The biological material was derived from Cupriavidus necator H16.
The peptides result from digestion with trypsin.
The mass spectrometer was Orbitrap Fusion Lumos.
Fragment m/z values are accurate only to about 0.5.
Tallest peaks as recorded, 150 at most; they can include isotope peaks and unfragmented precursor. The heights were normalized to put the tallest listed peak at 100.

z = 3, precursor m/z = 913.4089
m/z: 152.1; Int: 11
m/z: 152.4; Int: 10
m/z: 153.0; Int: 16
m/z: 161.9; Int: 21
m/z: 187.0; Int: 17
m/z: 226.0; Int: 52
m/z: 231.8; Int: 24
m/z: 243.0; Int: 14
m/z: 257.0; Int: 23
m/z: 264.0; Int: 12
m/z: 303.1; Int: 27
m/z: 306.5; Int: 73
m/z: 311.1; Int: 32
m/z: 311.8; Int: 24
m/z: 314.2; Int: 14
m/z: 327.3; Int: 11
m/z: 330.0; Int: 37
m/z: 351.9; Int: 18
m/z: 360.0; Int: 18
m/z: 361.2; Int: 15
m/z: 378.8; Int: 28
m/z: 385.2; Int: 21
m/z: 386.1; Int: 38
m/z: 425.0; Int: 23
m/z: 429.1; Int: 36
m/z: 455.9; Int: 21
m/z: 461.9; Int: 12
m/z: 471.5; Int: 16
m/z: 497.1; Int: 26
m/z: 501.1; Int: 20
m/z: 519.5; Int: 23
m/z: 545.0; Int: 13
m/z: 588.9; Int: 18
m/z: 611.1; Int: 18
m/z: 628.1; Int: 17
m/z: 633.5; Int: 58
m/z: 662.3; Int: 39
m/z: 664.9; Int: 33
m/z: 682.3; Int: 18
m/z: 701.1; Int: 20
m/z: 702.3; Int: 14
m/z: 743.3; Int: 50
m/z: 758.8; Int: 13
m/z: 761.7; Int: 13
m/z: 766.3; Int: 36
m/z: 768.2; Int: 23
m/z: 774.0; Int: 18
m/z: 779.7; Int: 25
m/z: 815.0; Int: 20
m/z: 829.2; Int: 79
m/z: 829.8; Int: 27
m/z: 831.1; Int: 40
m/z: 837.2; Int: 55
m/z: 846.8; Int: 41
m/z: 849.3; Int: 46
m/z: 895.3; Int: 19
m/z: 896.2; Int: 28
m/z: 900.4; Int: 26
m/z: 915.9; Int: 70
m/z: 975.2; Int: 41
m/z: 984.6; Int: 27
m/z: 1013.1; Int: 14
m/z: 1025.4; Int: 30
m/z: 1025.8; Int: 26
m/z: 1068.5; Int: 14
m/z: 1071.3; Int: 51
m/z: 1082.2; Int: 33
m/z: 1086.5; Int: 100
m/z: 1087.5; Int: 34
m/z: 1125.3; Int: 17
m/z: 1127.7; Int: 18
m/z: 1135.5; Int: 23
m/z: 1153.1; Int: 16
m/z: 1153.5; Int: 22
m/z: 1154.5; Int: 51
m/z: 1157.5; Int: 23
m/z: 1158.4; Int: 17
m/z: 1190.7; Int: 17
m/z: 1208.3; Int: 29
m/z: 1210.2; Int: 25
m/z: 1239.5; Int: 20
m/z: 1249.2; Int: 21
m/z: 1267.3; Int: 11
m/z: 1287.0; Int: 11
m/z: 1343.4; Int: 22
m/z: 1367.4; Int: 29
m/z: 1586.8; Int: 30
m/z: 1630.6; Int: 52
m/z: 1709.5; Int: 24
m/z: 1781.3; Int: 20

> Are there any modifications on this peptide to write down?
Yes. The peptide carries the following: cyclisation to pyroglutamate on the N-terminus.

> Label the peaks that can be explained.
303.1  y3 +GAR
152.1  y3²⁺
360.0  y4 +G
900.4  y11
1086.5  y13 +GE
1157.5  y14 +A
311.1  b3 +(-17.03)-QAQ
768.2  b7
896.2  b9 +GA
1025.4  b10 +E
1153.5  b12 +GA
1267.3  b14 +GG
1154.5  b26²⁺
1068.5  y13-H2O
1135.5  b12-H2O
1239.5  a14
829.2  y10 or y20²⁺
1087.5  y13 M+1
1158.4  y14 M+1

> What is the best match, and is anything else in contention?
1. (-17.03)-QAQDRGEGAEGAGGQADAGEAGAAQAAGGAR (firm)

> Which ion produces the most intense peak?
m/z 1086.5 is due to y13, that is, the last 13 residues (GEAGAAQAAGGAR), charge 1+.